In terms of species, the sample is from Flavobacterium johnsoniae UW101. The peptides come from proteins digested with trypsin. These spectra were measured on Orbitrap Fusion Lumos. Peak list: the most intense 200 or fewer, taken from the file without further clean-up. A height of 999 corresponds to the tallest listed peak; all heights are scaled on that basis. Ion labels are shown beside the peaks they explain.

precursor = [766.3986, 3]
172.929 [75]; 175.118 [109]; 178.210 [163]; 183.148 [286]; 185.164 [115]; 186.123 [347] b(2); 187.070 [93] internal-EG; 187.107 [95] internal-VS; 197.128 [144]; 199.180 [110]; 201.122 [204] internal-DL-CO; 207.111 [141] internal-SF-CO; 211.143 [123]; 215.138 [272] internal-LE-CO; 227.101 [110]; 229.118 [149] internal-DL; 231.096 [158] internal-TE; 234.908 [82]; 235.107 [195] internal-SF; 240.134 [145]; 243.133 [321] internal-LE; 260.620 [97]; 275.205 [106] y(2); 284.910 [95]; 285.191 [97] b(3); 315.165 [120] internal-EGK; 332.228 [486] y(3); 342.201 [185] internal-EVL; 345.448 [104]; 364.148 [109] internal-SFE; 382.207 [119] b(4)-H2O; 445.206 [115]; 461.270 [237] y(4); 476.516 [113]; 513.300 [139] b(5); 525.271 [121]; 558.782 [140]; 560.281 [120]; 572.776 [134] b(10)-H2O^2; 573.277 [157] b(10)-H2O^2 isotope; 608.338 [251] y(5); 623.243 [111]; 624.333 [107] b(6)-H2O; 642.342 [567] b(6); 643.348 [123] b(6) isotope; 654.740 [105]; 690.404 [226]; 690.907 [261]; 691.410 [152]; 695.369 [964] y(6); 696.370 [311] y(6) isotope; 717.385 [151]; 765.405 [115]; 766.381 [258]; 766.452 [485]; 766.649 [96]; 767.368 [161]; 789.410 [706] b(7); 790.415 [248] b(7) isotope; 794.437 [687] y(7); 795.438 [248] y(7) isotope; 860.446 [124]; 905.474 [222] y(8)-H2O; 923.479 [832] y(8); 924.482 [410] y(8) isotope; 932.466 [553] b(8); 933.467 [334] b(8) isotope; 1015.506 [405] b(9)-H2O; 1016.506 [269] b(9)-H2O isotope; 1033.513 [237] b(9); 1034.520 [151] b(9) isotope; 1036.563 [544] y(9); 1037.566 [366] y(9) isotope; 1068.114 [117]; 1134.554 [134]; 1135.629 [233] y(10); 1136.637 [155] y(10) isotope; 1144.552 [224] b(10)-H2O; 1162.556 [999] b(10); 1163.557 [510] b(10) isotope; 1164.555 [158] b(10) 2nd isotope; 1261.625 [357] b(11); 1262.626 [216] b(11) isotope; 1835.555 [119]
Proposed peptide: KGVDLEFE[+14.0157]TEVLEVSFEGKK
Certainty: fairly high, 90%
Mods: methylation on E8; Elemental formula: C104H165N23O35; Error: -4.3 ppm; Bond coverage: 16 of 19; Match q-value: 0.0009; Source protein: Tryptophan halogenase (Fjoh_1110, A5FKY4); Protein positions: 119-138; Precursor neutral mass: 2296.174 Da; Order not shown by the fragments: K1-G2, D4-L5